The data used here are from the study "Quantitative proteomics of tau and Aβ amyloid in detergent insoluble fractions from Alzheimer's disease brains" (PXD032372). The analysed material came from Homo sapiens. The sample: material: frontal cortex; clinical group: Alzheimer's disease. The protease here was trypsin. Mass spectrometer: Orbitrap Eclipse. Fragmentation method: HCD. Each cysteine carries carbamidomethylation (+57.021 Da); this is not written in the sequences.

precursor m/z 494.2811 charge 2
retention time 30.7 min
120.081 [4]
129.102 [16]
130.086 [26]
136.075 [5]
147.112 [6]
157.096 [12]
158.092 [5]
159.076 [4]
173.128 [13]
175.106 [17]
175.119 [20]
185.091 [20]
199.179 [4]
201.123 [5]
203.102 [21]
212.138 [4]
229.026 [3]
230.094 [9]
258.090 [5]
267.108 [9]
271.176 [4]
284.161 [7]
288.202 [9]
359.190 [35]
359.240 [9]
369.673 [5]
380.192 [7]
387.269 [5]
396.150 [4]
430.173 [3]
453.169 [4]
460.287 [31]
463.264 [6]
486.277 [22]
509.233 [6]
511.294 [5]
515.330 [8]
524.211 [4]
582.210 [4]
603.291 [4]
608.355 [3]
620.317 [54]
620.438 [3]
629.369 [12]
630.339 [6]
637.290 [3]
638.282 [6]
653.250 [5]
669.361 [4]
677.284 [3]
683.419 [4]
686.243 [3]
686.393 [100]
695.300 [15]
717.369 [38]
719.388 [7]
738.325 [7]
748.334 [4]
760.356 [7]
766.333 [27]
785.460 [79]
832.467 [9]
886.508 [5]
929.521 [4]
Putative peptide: TTVGNQVIR
Confidence: secure
Modified residues: none | Formula: C41H74N14O14 | Precursor error: -3.3 ppm | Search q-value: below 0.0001 | Measured neutral mass: 986.548 Da
Interpreted peaks:
int(VG-CO) 129.10
int(VG) 157.10
y1-NH3 158.09
int(TV-CO) 173.13
a2 175.11
y1 175.12
b2-H2O 185.09
int(TV) 201.12
b2 203.10
y2-NH3 271.18
b3-H2O 284.16
y2 288.20
b4 359.19
y3 387.27
y4 515.33
y5 629.37
y6-NH3 669.36
y6 686.39
y7 785.46
y8 886.51
Likely interfering peptide: LEHEEGAPCTAIR (3+, m/z 494.90): y3 359.24, b3 380.19, y4 460.29, b4 509.23, y5 620.32, b6 695.30, y6 717.37, b7 766.33